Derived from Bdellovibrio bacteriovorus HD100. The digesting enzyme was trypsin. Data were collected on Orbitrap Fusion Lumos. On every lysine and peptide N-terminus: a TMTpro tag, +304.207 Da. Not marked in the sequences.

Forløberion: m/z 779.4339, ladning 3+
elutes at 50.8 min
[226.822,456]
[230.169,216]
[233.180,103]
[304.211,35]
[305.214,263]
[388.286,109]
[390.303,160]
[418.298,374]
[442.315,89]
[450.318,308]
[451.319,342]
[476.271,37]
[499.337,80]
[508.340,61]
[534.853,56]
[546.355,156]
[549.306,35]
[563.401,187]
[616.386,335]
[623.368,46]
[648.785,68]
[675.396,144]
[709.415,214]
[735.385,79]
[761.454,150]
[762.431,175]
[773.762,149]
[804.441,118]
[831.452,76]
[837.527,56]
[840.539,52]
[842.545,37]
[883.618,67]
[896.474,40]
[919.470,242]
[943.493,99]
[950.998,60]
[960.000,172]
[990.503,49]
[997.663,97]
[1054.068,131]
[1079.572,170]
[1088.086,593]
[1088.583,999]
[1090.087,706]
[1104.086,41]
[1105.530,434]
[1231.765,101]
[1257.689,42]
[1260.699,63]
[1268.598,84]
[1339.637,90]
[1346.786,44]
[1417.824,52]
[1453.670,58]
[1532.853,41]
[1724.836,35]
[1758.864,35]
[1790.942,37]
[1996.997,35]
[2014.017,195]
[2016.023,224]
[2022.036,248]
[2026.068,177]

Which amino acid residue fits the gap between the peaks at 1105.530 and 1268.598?
The spacing comes out at 163.068. That corresponds to tyrosine (Y), residue mass 163.063.

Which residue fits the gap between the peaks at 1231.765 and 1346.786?
The gap amounts to 115.021; the matching residue is aspartate (D) at residue mass 115.027.

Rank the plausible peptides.
IQEEDADYANKK (0.99)

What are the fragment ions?
- 305.214: tag ion
- 390.303: a1+
- 418.298: b1+
- 442.315: y2++
- 451.319: y1+
- 499.337: y3++
- 534.853: y4++
- 546.355: b2+
- 616.386: y5++
- 675.396: b3+
- 709.415: y7++
- 773.762: precursor-NH3+++
- 804.441: b4+
- 831.452: y9++
- 883.618: y2+
- 919.470: b5+
- 943.493: b11++
- 950.998: y11-H2O++
- 960.000: y11++
- 990.503: b6+
- 997.663: y3+
- 1105.530: b7+
- 1231.765: y5+
- 1268.598: b8+
- 1339.637: b9+
- 1346.786: y6+
- 1417.824: y7+
- 1453.670: b10+
- 1532.853: y8+
- 1790.942: y10+

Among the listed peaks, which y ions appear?
y1, y2, y3, y4, y5, y6, y7, y8, y9, y10 and y11.

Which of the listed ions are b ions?
b1, b2, b3, b4, b5, b6, b7, b8, b9, b10 and b11.